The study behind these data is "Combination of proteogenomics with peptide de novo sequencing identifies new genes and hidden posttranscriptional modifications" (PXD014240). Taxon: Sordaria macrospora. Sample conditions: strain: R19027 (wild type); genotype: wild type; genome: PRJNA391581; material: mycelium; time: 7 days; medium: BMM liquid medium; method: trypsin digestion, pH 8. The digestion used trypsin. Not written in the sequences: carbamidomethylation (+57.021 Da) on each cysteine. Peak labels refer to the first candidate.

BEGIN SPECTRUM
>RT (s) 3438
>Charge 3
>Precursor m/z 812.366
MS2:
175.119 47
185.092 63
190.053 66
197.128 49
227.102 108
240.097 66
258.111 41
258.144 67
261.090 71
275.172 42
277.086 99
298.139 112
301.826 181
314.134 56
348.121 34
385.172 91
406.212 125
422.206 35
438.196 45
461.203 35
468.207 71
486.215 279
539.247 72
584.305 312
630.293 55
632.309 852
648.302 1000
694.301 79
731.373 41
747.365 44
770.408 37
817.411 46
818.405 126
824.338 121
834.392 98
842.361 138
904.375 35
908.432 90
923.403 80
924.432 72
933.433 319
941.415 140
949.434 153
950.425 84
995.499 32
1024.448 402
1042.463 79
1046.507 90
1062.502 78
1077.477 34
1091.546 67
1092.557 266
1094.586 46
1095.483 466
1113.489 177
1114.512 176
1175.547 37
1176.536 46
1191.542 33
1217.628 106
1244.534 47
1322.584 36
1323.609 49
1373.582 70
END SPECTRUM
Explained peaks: 275.172 (y2 +QK); 422.206 (y3 +M(ox)); 648.302 (y5 +PE); 747.365 (y6 +V); 834.392 (y7 +S); 949.434 (y8 +D); 1062.502 (y9 +L); 1191.542 (y10 +E); 1322.584 (y11 +M); 185.092 (b2 +SP); 314.134 (b3 +E); 385.172 (b4 +A); 486.215 (b5 +T); 842.361 (b9); 941.415 (b10 +V); 1042.463 (b11 +T); 1113.489 (b12 +A); 1244.534 (b13 +M); 1373.582 (b14 +E); 258.144 (y2-NH3); 584.305 (y5-CH4SO); 630.293 (y5-H2O); 468.207 (b5-H2O); 824.338 (b9-H2O); 923.403 (b10-H2O); 1024.448 (b11-H2O); 1095.483 (b12-H2O); 197.128 (internal VP); 227.102 (internal PE); 261.090 (internal ME); 277.086 (internal EM(ox)); 298.139 (internal PEA)
First choice: SPEATPDGSVTAMELDSVPEM(ox)QK [0.75]; SPEATPDGSVTAM(ox)ELDSVPEMQK [0.10]
The site of the modification is ambiguous.
From protein: PPM-type phosphatase domain-containing protein (SMACR_12795, A0A8S8ZX56)
Location: 597-619
Organism: Sordaria macrospora
Neutral mass: 2434.076 Da